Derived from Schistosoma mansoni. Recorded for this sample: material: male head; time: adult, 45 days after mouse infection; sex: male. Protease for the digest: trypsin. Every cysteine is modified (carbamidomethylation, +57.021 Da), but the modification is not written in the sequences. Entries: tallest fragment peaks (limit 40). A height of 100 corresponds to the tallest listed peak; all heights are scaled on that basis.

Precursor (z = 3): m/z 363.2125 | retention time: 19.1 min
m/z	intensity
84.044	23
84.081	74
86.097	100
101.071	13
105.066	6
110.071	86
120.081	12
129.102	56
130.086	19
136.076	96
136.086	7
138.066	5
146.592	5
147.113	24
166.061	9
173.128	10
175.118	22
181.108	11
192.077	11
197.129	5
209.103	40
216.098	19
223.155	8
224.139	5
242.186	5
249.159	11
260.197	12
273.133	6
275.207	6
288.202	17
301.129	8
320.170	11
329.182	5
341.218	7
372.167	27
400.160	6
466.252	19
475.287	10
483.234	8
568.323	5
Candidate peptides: no reliable match